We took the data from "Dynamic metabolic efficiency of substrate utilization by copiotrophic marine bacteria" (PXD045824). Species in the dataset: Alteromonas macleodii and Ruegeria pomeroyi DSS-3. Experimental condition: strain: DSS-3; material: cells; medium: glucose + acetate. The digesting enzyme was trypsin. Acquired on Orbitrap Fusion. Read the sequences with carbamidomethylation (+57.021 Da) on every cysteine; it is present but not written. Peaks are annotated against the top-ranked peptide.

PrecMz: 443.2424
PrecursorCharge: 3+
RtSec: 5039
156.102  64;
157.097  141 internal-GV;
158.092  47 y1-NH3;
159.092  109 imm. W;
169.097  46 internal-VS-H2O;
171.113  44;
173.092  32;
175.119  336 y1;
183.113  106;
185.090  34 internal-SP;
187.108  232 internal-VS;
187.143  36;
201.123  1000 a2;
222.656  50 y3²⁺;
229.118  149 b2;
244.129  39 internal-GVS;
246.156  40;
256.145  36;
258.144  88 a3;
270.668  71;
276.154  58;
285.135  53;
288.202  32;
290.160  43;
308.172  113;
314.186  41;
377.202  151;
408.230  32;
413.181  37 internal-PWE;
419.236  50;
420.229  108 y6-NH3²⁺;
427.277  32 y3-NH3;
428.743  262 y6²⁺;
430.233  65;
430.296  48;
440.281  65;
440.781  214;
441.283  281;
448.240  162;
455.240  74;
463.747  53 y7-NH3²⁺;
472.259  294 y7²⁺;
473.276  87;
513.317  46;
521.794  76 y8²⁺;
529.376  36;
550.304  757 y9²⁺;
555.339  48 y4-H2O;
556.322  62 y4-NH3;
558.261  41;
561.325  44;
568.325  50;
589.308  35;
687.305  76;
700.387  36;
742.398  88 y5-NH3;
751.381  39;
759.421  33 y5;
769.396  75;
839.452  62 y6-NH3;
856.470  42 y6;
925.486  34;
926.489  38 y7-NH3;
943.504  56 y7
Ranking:
- DLGVSPWEIRR (0.99)
Mods: none | Chemical formula: C59H94N18O17 | Monoisotopic mass: 1326.7044 Da | Share of listed intensity explained: 63% | Bonds covered: 7 of 10 | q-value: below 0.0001 | Protein: Xanthine dehydrogenase family protein, large subunit (SPO3019, Q5LP33) | Protein positions: 385-395 | Protein's organism: Ruegeria pomeroyi | Neutral mass: 1326.705 Da
Further peaks fit a co-eluting peptide: GLHFLSNLATEK, charge 3, m/z 443.91; its peaks: b2 171.113, y2 276.154, b3 308.172, y3 377.202, y4 448.240, b4 455.240, y5 561.325, b5 568.325, b7 769.396